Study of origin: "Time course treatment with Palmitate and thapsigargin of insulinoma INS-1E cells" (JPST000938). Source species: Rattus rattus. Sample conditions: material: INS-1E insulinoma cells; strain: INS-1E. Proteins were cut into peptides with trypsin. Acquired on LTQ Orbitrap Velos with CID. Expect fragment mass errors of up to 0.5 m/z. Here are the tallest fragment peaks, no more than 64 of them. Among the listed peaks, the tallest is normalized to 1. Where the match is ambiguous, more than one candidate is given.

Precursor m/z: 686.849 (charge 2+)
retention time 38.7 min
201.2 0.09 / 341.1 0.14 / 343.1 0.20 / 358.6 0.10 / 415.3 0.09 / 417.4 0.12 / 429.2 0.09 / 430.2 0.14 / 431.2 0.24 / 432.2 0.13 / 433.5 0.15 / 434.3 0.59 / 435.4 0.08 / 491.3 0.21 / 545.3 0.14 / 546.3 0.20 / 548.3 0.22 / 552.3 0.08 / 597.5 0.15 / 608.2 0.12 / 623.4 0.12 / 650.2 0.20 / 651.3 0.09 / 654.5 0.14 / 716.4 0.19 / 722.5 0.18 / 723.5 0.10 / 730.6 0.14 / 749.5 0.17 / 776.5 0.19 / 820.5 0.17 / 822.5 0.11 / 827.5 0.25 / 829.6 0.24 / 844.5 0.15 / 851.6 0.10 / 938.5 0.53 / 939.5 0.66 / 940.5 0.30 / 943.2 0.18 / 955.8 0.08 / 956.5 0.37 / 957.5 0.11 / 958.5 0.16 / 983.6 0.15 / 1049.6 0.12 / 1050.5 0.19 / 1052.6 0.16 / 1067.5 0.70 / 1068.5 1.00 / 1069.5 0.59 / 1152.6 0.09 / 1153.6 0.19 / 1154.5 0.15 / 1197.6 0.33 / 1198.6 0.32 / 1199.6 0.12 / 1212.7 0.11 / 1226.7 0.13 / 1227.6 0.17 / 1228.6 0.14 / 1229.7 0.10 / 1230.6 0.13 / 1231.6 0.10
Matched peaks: y3 at 417.4, y4 at 546.3, y6 at 776.5, y7 at 939.5, b1 at 434.3, b2 at 597.5, b4 at 827.5, b5 at 956.5, b5-H2O at 938.5, b1 M+1 at 435.4, y7 M+1 at 940.5, b5 M+1 at 957.5
Rank 1: [iTRAQ8plex]-EYTEEIER (0.99)
Modified residues: an iTRAQ 8-plex tag on the N-terminus | Theoretical neutral mass: 1371.6825 Da | Bond coverage: 4 of 7 | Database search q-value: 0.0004 | Residues the ladder does not order: T3-E4, I6-R8